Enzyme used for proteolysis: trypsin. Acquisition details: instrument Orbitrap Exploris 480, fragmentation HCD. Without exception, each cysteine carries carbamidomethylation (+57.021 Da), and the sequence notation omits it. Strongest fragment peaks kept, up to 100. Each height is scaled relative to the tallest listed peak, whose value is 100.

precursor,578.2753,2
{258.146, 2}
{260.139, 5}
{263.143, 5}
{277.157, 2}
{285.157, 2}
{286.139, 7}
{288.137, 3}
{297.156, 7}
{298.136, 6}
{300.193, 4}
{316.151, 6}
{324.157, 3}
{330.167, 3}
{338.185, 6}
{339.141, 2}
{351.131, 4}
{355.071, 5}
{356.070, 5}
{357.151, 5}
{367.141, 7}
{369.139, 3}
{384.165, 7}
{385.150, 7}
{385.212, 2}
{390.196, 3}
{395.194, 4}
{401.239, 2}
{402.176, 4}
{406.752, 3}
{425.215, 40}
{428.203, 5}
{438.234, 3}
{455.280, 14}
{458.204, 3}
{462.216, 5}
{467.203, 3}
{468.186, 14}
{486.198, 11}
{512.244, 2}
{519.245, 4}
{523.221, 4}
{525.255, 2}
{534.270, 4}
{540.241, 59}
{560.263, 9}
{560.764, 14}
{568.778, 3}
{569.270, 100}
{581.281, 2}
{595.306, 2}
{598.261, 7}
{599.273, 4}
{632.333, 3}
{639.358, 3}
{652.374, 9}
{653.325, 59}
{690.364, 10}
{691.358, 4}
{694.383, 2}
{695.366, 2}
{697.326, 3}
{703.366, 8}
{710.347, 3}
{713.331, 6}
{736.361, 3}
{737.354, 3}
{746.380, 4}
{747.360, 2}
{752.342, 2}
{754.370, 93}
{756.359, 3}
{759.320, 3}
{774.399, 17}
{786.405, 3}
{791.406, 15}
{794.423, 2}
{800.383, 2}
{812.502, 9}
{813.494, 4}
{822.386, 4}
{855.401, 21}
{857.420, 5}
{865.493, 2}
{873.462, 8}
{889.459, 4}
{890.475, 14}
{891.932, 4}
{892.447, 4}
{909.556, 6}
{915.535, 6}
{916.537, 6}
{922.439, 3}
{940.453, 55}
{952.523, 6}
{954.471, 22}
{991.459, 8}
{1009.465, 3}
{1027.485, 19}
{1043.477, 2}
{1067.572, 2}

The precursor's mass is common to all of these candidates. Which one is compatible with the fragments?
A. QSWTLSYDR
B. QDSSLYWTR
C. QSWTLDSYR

Select C (QSWTLDSYR).

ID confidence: high, 99%
What each peak is: y2 at 338.185 | y3 at 425.215 | y4 at 540.241 | y5 at 653.325 | y6 at 754.370 | y7 at 940.453 | y8 at 1027.485 | b3 at 402.176 | y6-H2O at 736.361 | y6-NH3 at 737.354 | y7-H2O at 922.439 | y7-NH3++ at 462.216 | y8-H2O at 1009.465 | b3-H2O at 384.165 | b3-NH3 at 385.150 | b4-NH3 at 486.198 | b6-H2O at 713.331 | precursor-H2O++ at 569.270 | internal LDS at 316.151 | internal TLD at 330.167